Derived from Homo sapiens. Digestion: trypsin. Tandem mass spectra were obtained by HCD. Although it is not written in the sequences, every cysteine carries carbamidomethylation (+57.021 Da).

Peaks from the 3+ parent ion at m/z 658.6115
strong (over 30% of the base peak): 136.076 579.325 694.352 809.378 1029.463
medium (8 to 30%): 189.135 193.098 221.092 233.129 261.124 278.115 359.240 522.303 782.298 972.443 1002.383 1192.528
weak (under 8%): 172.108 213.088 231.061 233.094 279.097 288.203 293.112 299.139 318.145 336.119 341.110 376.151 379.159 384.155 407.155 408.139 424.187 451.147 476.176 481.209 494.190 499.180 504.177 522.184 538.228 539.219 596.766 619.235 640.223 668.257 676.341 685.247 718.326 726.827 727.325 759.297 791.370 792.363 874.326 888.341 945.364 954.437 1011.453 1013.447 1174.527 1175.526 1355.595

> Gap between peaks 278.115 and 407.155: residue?
Spacing 129.040 -> glutamate (E), residue mass 129.043.

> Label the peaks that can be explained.
m/z 136.076: imm(Y)
m/z 809.378: y7+
m/z 579.325: y5+
m/z 1029.463: y9+
m/z 694.352: y6+
m/z 359.240: y3+
m/z 782.298: b7+
m/z 193.098: int GY-CO
m/z 1192.528: y10+
m/z 233.129: int PY-CO
m/z 261.124: int PY
m/z 522.303: y4+
m/z 189.135: y1+
m/z 1002.383: b9+
m/z 972.443: y8+
m/z 221.092: int GY
m/z 278.115: b3+
m/z 522.184: b5+
m/z 945.364: b8+
m/z 791.370: y7-H2O+
m/z 288.203: y2+
m/z 1011.453: y9-H2O+
m/z 759.297: int PYYGYD
m/z 408.139: int YED
m/z 727.325: y12++ 13C
m/z 407.155: b4+
m/z 376.151: int DPY
m/z 424.187: int PYY
m/z 336.119: int GYD
m/z 726.827: y12++
m/z 293.112: int YE
m/z 499.180: int YGYD
m/z 1355.595: y11+
m/z 481.209: int PYYG
m/z 379.159: a4+
m/z 451.147: int GYDD
m/z 504.177: b5-H2O+
m/z 1175.526: y10-H2O+ 13C
m/z 954.437: y8-H2O+
m/z 619.235: b6+
m/z 1174.527: y10-H2O+
m/z 213.088: int DP
m/z 596.766: y10++
m/z 494.190: a5+
m/z 172.108: y1-NH3+
m/z 279.097: int YD
m/z 384.155: int YYG
m/z 676.341: y6-H2O+
m/z 231.061: int DD

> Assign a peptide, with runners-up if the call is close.
GGYEDPYYGYDDGYAVR(me) (confidence 99%)

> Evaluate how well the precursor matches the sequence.
The theoretical value, m/z 658.6111, yields a relative error of +0.6 ppm.

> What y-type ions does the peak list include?
y1, y2, y3, y4, y5, y6, y7, y8, y9, y10, y11 and y12.

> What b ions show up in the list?
b3, b4, b5, b6, b7, b8 and b9.